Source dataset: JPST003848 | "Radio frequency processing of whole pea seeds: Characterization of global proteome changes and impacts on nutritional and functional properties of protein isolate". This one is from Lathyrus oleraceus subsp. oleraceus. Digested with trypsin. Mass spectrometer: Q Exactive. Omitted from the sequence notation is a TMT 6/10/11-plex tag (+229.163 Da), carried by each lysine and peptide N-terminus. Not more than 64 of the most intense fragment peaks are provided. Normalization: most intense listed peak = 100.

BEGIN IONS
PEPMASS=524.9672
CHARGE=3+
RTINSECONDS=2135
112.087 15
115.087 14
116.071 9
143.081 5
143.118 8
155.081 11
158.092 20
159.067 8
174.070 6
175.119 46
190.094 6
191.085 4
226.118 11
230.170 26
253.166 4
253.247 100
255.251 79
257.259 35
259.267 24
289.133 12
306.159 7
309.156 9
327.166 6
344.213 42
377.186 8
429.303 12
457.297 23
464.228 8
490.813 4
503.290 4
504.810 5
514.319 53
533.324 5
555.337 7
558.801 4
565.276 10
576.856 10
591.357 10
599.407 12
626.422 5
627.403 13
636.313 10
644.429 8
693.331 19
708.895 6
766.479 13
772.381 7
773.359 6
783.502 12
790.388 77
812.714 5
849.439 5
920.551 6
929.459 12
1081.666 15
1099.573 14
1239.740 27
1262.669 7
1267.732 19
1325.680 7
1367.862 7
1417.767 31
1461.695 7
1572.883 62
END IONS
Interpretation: NLGLRPGATASMR - 0.99
Modifications: only the fixed ones
Chemical formula: C63[13C]4H118N21[15N]O19S
Precursor mass error: +1.8 ppm
Explained intensity: 58%
Backbone bonds with an ion: 11 of 12
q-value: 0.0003
Protein: Eukaryotic translation initiation factor isoform 4G-1 (KIW84_040287, A0A9D4X4U4)
Residues: 451-463
Neutral mass: 1571.880 Da
What each peak is: 112.087 imm. R-NH3 | 155.081 PG internal | 158.092 y1-NH3 | 175.119 y1 | 226.118 PGA internal | 230.170 cleaved tag | 289.133 y2-NH3 | 306.159 y2 | 327.166 PGAT internal | 344.213 b1 | 429.303 a2 | 457.297 b2 | 464.228 y4 | 504.810 b8²⁺ | 514.319 b3 | 555.337 b9²⁺ | 558.801 y11²⁺ | 565.276 y5 | 599.407 a4 | 627.403 b4 | 636.313 y6 | 693.331 y7 | 766.479 b5-NH3 | 772.381 y8-H2O | 773.359 y8-NH3 | 783.502 b5 | 790.388 y8 | 920.551 b7-NH3 | 929.459 y9-NH3 | 1099.573 y11-NH3 | 1239.740 a11 | 1267.732 b11 | 1572.883 p